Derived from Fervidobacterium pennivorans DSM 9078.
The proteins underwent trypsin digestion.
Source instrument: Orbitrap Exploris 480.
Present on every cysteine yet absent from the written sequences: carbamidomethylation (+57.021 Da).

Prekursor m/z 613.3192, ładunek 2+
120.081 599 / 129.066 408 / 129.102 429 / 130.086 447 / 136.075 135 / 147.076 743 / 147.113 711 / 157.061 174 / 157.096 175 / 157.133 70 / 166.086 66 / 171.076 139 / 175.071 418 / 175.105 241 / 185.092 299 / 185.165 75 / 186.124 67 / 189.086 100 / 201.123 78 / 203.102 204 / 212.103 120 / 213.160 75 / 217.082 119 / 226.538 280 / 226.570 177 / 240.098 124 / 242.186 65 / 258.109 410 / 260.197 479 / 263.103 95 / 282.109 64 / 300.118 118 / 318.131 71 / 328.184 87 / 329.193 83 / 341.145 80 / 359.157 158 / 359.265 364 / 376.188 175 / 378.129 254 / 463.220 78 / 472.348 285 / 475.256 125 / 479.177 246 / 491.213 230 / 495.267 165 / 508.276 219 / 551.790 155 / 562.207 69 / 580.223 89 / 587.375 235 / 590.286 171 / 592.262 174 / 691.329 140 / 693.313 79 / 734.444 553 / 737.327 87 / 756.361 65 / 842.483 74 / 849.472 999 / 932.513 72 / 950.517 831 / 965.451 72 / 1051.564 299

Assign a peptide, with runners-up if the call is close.
SSTTDFDIVIK [high, 99%]

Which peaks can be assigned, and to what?
immonium F at 120.08, y1-H2O at 129.10, y1-NH3 at 130.09, a2 at 147.08, y1 at 147.11, b2-H2O at 157.06, internal ST-H2O at 171.08, b2 at 175.07, internal TT-H2O at 185.09, internal IV-CO at 185.17, internal ST at 189.09, internal TT at 203.10, internal IV at 213.16, internal TD at 217.08, y2-H2O at 242.19, b3-H2O at 258.11, y2 at 260.20, internal DF at 263.10, internal TTD-H2O at 300.12, internal TTD at 318.13, internal DIV at 328.18, b4-H2O at 359.16, y3 at 359.27, internal FDI at 376.19, internal DFD at 378.13, y4 at 472.35, internal FDIV at 475.26, internal TDFD at 479.18, internal DFDI at 491.21, y5 at 587.38, y6 at 734.44, y7 at 849.47, y8-H2O at 932.51, y8 at 950.52, y9 at 1051.56